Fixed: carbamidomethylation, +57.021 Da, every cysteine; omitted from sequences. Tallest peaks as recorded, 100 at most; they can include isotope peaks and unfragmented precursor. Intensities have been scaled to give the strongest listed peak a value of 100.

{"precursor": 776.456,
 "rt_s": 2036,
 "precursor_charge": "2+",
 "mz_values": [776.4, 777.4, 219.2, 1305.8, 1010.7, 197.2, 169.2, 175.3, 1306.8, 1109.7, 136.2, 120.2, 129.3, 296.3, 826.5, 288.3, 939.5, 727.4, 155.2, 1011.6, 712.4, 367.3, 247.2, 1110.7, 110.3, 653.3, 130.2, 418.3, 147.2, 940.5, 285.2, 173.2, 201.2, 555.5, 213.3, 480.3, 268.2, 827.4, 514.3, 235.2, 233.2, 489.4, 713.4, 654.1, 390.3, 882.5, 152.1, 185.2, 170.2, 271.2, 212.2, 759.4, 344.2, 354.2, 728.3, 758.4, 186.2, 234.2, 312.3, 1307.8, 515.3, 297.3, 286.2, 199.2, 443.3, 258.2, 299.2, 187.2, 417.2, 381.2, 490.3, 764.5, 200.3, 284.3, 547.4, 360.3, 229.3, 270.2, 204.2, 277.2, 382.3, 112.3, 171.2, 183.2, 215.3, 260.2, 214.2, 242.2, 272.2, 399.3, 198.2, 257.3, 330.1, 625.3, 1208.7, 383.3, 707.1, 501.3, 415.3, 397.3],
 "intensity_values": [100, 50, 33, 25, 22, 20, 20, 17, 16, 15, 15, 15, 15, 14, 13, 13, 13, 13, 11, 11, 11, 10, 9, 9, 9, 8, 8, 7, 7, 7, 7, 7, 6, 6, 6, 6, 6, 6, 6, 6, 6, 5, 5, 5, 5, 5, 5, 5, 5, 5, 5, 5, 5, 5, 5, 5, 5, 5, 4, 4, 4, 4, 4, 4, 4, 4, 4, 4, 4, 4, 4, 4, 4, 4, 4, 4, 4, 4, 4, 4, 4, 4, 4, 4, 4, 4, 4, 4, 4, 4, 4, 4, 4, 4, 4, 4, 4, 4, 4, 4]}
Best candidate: M[Oxidation]VPVVALVGRPNVGK
Match confidence: secure, 99%
Monoisotopic mass: 1550.8967 Da; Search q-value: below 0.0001; From protein: GTPase Der (der, P0A6P6); Protein's organism: Escherichia coli
Ion assignments:
- 147.2: y1
- 204.2: y2
- 417.2: y4
- 514.3: y5
- 727.4: y7
- 826.5: y8
- 939.5: y9
- 1010.7: y10
- 1109.7: y11
- 555.5: y11^2
- 1208.7: y12
- 1305.8: y13
- 247.2: b2
- 344.2: b3
- 443.3: b4
- 882.5: b9
- 285.2: y3-18
- 120.2: a1
- 219.2: a2
- 415.3: a4
- 653.3: y6-17 or y13^2
- 728.3: y7+i
- 827.4: y8+i
- 940.5: y9+i
- 1011.6: y10+i
- 1110.7: y11+i
- 1306.8: y13+i

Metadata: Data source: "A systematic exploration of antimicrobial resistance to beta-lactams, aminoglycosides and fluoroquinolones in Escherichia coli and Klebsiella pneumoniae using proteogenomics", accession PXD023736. The biological material was derived from Escherichia coli. Experimental condition: material: cell pellet; medium: Mueller-Hinton II broth; time: overnight culture. Proteolytic enzyme: trypsin. Instrument = Orbitrap Fusion Lumos; fragmentation = HCD. Fragment masses are of low resolution, good to about 0.5 m/z.